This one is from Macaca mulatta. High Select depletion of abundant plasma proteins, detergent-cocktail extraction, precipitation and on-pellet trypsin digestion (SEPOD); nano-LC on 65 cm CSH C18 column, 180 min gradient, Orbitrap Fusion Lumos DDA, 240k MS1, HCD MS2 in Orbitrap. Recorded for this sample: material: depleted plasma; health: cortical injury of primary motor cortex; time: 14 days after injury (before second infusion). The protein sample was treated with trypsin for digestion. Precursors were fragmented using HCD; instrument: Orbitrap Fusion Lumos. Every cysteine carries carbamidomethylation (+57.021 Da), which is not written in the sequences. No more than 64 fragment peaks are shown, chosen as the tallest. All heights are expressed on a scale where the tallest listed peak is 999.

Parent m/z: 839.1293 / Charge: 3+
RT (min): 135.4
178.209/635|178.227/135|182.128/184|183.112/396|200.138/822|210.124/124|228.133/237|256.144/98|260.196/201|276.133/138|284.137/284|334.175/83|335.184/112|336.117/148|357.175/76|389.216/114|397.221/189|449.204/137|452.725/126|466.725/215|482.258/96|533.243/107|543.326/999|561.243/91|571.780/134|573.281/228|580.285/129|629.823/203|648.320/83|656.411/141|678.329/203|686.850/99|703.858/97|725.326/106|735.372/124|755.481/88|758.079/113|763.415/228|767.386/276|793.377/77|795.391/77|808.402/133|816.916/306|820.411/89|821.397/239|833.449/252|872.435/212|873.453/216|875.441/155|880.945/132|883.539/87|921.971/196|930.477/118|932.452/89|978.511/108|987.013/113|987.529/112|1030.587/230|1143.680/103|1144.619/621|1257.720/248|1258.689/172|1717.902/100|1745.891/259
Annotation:
ion	m/z
y2 +LK	260.196
y4 +PW	543.326
y5 +L	656.411
y6 +V	755.481
y7 +Q	883.539
y8 +F	1030.587
y9 +L	1143.680
y10 +N	1257.720
y19^2+	1144.619
y19^3+	763.415
b2 +QV	228.133
b8	875.441
b10^2+ +FH	580.285
b11^2+ +V	629.823
b12^2+ +N	686.850
b14^2+ +LF	816.916
b15^2+ +Q	880.945
b16^2+ +V	930.477
b17^2+ +L	987.013
b2-H2O	210.124
b10-NH3^2+	571.780
b12-NH3^2+	678.329
b14-NH3^2+	808.402
b15-NH3^2+	872.435
b16-NH3^2+	921.971
b17-NH3^2+	978.511
a2	200.138
prec-NH3^3+	833.449
PW-CO internal	256.144
FQ internal	276.133
PW internal	284.137
LFQ internal	389.216
LPW internal	397.221
PAHARD internal	648.320
Possible identities:
1) QVPAHARDFHVNLFQVLPWLK (confidence 0.99)
Modifications: none
Elemental formula: C120H179N33O27
Calculated mass: 2514.3648 Da
Mass error: +0.5 ppm
Matched intensity: 60%
Cleavages seen: 11 of 20
Residues the ladder does not order: Q1-V2, P3-D8, F9-H10, P18-W19, L20-K21